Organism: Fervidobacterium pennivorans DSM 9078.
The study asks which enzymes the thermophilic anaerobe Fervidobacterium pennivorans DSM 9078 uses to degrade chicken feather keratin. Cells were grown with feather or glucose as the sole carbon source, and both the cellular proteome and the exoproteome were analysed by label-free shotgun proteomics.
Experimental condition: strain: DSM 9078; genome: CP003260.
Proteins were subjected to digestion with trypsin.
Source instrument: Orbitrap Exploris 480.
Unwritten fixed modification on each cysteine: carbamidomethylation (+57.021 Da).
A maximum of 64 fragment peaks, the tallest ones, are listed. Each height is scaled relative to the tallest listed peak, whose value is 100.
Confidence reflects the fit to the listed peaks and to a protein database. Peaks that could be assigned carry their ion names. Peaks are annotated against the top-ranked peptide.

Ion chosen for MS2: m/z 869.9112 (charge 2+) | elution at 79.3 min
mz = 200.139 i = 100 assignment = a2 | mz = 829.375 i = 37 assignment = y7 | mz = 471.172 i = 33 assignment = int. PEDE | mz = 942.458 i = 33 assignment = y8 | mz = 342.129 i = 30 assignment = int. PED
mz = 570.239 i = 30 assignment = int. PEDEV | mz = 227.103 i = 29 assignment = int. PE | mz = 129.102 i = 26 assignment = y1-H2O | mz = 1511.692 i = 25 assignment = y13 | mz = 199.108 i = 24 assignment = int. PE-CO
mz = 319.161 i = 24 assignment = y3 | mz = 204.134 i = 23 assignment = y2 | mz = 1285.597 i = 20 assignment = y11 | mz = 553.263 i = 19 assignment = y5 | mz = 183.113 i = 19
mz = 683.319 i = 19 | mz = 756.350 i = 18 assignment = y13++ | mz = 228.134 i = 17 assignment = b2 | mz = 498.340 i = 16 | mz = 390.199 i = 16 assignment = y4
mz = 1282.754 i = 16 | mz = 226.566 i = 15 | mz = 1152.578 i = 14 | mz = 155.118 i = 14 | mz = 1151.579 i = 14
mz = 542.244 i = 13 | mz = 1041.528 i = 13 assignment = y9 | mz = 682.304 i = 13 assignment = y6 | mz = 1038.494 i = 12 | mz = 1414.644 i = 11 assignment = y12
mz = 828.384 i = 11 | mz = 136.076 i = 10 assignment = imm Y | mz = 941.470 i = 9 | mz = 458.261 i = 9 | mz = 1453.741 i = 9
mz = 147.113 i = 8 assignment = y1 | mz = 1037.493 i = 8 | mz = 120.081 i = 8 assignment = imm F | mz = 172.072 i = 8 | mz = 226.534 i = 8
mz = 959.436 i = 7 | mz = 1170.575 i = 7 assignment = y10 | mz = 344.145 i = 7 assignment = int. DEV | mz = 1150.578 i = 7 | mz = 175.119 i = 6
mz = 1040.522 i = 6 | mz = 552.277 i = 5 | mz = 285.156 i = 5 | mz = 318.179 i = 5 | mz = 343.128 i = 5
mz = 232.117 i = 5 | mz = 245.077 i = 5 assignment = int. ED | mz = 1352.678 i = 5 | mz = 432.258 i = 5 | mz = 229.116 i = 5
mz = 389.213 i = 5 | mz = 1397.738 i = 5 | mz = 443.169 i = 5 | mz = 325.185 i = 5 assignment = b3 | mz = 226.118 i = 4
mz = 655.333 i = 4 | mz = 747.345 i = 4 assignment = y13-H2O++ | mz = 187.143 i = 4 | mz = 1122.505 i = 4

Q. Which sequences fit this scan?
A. NLPEDEVIFEYAN(deam)GK
Posterior probability: 98%
Could also be: none

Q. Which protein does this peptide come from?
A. Beta sliding clamp (Ferpe_1608, H9UDS4), residues 82 to 96.

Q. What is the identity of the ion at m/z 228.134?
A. The peak at m/z 228.134 comes from b2, that is, the first 2 residues (NL), charge 1+.

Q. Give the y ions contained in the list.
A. y1, y2, y3, y4, y5, y6, y7, y8, y9, y10, y11, y12 and y13.

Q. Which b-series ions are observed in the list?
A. b2 and b3.